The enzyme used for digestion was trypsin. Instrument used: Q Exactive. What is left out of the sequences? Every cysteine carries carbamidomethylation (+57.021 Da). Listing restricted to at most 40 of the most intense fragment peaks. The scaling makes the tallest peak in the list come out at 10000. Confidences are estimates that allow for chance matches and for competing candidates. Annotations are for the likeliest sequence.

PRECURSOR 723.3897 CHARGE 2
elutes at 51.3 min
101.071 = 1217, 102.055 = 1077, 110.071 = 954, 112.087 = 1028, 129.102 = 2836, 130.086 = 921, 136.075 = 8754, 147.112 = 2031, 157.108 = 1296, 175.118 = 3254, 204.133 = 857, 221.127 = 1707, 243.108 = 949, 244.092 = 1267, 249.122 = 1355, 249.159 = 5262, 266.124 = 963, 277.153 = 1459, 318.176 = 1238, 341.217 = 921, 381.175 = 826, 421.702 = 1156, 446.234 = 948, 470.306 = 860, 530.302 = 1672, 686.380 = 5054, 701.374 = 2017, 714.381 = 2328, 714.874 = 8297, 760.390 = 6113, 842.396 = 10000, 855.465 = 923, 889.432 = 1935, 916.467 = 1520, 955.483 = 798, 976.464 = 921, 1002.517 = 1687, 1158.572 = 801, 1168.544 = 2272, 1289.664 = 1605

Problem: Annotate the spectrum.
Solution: 175.118 is y1; 530.302 is y4; 760.390 is y6; 976.464 is y8; 1289.664 is y11; 470.306 is b4; 686.380 is b6; 916.467 is b8; 1158.572 is b10; 157.108 is y1-H2O; 714.381 is precursor-H2O²⁺; 714.874 is precursor-NH3²⁺; 101.071 is imm Q; 102.055 is imm E; 112.087 is imm R-NH3

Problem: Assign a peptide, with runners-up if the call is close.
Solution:
1) RSLITDTEQNLR: almost certain

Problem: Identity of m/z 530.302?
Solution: m/z 530.302 is labelled y4, which refers to the last 4 residues (QNLR), charge 1+.

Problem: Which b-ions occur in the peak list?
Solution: b4, b6, b8 and b10.

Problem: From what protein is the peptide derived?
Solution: Periplakin (PPL, A0A671V0I1), residues 666 to 677.